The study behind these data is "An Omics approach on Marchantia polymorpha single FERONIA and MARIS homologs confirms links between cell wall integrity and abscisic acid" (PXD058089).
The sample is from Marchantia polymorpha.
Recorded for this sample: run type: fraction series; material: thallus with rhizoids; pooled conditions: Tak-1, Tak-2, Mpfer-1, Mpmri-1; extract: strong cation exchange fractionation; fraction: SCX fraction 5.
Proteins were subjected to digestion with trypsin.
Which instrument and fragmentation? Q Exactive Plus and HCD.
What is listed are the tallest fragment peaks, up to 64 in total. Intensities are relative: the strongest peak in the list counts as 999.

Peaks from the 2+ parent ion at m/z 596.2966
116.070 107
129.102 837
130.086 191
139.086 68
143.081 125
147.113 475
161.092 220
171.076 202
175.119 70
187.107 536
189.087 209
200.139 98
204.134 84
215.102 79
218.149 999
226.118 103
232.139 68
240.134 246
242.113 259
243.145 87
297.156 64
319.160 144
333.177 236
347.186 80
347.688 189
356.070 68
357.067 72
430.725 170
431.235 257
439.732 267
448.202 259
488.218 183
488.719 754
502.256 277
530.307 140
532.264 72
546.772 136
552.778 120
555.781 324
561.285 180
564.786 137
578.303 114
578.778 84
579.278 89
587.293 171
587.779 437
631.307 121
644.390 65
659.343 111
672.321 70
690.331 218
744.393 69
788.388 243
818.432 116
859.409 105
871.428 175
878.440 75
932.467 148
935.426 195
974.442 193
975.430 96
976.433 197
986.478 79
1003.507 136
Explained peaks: 147.113 = y1 | 218.149 = y2 | 333.177 = y3 | 448.202 = y4 | 561.285 = y5 | 690.331 = y6 | 818.432 = y7 | 932.467 = y8 | 1003.507 = y9 | 552.778 = y10^2 | 189.087 = b2 | 502.256 = b5 | 631.307 = b6 | 744.393 = b7 | 859.409 = b8 | 974.442 = b9 | 129.102 = y1-H2O | 130.086 = y1-NH3 | 200.139 = y2-H2O | 672.321 = y6-H2O | 986.478 = y9-NH3 | 171.076 = b2-H2O | 242.113 = b3-H2O | 161.092 = a2 | 587.293 = precursor-H2O^2 | 587.779 = precursor-NH3^2 | 243.145 = internal-NK
Candidate: STANKELN(+0.98)DAK
Match confidence: 99%
Chemical formula: C48H82N14O21; Error: +0.6 ppm; Cleavages seen: 10 of 10; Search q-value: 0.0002; Organism: Marchantia polymorpha; Residues whose order the peaks leave open: none